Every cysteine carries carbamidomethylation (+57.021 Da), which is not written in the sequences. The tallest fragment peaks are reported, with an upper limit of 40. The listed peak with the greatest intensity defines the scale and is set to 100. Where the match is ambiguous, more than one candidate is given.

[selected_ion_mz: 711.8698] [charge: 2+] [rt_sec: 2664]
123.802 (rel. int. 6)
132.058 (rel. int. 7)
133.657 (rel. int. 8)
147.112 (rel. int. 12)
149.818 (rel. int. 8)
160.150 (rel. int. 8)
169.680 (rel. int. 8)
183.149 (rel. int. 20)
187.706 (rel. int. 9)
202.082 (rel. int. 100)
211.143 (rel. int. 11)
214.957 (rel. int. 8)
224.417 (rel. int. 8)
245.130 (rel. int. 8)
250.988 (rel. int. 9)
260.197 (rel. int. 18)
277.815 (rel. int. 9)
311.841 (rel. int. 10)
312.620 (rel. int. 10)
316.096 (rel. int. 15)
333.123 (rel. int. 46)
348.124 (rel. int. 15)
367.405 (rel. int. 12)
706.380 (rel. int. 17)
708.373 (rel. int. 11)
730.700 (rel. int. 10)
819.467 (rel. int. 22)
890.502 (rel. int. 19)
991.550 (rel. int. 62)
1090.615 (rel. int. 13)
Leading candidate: SNMVTALTDMVIK
Certainty: firm
Mods: none
Theoretical neutral mass: 1421.7258 Da
Error: -0.5 ppm
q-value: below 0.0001
From protein: Chitinase ChiA (chiA, A5FB63)
Order taken from the database: S1-N2, T8-V11
Annotated peaks: [(147.11, "y1"), (260.20, "y2"), (706.38, "y6"), (819.47, "y7"), (890.50, "y8"), (991.55, "y9"), (1090.62, "y10"), (202.08, "b2"), (333.12, "b3"), (316.10, "b3-NH3"), (348.12, "internal TDM")]

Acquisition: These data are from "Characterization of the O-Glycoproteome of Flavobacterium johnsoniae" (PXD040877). Species: Flavobacterium johnsoniae UW101. Sample details: strain: UW101; extract: SDS-PAGE gel bands, trypsin digest. For digestion, trypsin was used. For these measurements the instrument was Orbitrap Fusion Lumos.